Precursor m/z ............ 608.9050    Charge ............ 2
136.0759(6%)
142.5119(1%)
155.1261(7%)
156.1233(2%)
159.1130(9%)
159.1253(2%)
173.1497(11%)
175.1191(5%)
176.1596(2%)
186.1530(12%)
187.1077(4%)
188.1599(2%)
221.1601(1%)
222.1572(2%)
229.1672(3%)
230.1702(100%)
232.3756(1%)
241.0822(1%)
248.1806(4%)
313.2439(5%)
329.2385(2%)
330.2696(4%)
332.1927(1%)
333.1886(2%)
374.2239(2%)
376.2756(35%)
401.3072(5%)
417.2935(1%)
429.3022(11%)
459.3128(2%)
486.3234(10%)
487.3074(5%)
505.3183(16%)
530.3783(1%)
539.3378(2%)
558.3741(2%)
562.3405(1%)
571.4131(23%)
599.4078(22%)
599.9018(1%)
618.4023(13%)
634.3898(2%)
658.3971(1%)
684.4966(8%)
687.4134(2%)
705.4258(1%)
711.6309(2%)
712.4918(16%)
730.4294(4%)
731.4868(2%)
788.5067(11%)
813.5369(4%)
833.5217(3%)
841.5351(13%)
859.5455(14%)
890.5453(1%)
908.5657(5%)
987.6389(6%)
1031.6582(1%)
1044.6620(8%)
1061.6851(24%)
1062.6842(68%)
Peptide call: (tmt)-KAGLLEK(tmt)
How sure: 50%
Close rivals: K(tmt)AGLLEK(tmt) (40%)
Positional isomers that this scan does not fully resolve.
From protein: Arginase-1 (Arg1, Q61176) | Position in protein: 33-39 | Observed mass: 1215.795 Da
Assignments under the best match:
ion	m/z
whole tag	230.1702
a1	330.2696
y1	376.2756
a2	401.3072
b2	429.3022
b3	486.3234
y2-H2O	487.3074
y2	505.3183
a4	571.4131
b4	599.4078
parent-H2O++	599.9018
y3	618.4023
a5	684.4966
b5	712.4918
y4	731.4868
y5	788.5067
a6	813.5369
b6	841.5351
y6	859.5455

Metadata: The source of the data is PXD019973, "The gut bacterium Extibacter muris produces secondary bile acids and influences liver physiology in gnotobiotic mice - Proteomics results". The sample under study is from Mus musculus. Liver lysed in urea/CHAPS buffer, desalted, TMT-10-plex labelled; nano-UPLC (C18, 150 min gradient) on Q Exactive HF; search against mouse UniProt in ProteomeDiscoverer 2.2. Sample details: material: liver. Protein digestion was performed with trypsin. For these measurements the instrument was Q Exactive HF.